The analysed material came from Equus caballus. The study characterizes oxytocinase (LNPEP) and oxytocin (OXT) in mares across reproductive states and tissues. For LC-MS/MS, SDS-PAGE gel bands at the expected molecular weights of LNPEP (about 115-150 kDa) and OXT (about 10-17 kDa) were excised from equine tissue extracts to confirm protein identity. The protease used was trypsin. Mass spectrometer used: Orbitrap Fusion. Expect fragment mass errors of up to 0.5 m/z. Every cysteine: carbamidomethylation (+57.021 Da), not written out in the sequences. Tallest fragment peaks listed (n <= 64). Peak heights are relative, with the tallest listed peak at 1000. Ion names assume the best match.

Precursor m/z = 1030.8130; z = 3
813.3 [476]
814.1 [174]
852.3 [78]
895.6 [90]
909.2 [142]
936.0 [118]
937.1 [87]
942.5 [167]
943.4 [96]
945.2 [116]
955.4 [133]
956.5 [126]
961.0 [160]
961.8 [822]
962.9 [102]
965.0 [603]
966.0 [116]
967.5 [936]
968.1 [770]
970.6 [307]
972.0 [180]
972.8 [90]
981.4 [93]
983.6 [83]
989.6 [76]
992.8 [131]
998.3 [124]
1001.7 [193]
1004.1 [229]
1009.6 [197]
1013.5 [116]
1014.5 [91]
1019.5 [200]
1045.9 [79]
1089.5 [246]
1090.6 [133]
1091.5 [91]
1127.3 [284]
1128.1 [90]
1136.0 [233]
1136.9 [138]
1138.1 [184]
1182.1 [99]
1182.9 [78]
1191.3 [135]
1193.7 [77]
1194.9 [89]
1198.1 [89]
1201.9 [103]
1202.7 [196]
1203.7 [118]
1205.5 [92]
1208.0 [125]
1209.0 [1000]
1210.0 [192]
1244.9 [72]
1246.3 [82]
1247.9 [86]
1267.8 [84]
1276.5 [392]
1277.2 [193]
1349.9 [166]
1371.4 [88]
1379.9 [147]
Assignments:
895.6: b16^2+
942.5: y8
945.2: b17^2+
972.0: y17^2+
1001.7: b18^2+ or b9
1045.9: y18^2+
1089.5: y9
1090.6: y9 M+1
1127.3: y19^2+
1191.3: y20^2+
1202.7: y10
1203.7: y10 M+1
1205.5: b11
1246.3: b22^2+
1247.9: y21^2+
1276.5: y22^2+
1349.9: y23^2+
1379.9: b25^2+
Putative peptide: FGSTFGLQYM(+15.99)GM(+15.99)HENGVIFNNNPAVWK, probability 0.99
Chemical formula: C140H200N36O40S2 | Matched intensity: 23% | Bonds covered: 14 of 26 | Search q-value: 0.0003 | Precursor neutral mass: 3089.417 Da | Order taken from the database: F1-T4, M12-G16, P23-V25, W26-K27